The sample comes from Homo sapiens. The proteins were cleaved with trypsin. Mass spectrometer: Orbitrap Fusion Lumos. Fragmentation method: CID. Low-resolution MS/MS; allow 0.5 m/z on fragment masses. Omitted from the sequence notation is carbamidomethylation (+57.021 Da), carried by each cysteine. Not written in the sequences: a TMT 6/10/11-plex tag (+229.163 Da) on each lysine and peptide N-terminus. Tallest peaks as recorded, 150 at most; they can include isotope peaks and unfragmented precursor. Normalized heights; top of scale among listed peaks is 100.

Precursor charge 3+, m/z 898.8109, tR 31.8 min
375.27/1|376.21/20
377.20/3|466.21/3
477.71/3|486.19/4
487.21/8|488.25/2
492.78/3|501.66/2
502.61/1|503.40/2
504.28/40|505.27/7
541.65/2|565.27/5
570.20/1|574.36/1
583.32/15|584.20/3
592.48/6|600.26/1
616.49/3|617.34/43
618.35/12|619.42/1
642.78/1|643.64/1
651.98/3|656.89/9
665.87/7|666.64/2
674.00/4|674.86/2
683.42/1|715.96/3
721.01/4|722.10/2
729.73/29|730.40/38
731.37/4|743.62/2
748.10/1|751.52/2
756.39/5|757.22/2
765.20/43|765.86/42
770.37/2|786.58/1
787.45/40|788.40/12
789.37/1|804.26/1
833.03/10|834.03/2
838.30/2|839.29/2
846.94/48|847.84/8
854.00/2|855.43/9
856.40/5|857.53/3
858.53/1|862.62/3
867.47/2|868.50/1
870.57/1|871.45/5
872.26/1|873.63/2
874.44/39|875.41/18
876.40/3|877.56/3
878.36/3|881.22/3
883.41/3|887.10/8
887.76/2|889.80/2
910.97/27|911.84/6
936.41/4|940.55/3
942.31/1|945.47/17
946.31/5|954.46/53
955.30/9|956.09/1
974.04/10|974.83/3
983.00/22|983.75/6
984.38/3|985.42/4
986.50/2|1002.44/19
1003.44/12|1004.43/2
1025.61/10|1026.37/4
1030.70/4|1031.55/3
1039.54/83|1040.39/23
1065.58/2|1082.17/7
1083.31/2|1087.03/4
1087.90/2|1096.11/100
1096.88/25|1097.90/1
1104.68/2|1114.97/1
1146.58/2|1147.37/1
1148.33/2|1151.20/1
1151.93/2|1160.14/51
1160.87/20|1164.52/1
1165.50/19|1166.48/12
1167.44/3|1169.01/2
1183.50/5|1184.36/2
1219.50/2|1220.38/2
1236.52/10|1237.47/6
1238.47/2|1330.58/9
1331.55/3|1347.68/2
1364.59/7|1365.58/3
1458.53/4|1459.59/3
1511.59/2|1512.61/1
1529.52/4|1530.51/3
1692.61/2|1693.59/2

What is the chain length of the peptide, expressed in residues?
20 residues in total.

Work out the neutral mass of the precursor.
Neutral mass: 2693.411 Da; formula: (m/z − 1.00728) × 3.

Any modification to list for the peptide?
No.

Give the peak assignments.
376.21 -> y(1); 504.28 -> y(2); 617.34 -> y(3); 730.40 -> y(4); 787.45 -> y(5); 874.44 -> y(6); 1002.44 -> y(7); 1236.52 -> y(9); 466.21 -> b(2); 565.27 -> b(3); 477.71 -> b(7)^2+; 541.65 -> b(8)^2+; 1330.58 -> b(10); 665.87 -> b(10)^2+; 729.73 -> b(11)^2+; 765.20 -> b(12)^2+; 846.94 -> b(13)^2+; 910.97 -> b(14)^2+; 983.00 -> b(16)^2+; 1039.54 -> b(17)^2+; 1096.11 -> b(18)^2+; 1160.14 -> b(19)^2+; 487.21 -> y(2)-NH3; 1347.68 -> y(10)-NH3; 936.41 -> b(7)-H2O; 656.89 -> b(10)-H2O^2+; 945.47 -> b(15)-H2O^2+; 974.04 -> b(16)-H2O^2+; 583.32 -> y(8)^2+ or b(9)-H2O^2+; 954.46 -> b(15)^2+ or b(7); 1165.50 -> b(9)-H2O or y(8); 377.20 -> y(1) isotope; 488.25 -> y(2)-NH3 isotope; 505.27 -> y(2) isotope; 618.35 -> y(3) isotope; 731.37 -> y(4) isotope; 788.40 -> y(5) isotope; 875.41 -> y(6) isotope; 1003.44 -> y(7) isotope; 1237.47 -> y(9) isotope; 1331.55 -> b(10) isotope

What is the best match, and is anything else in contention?
VHVGGCDQTFQAYQSGLLQK [0.99]

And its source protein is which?
Thioredoxin reductase 3 (TXNRD3, Q86VQ6), residues 128 to 147.

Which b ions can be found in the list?
b2, b3, b7, b8, b10, b11, b12, b13, b14, b16, b17, b18 and b19.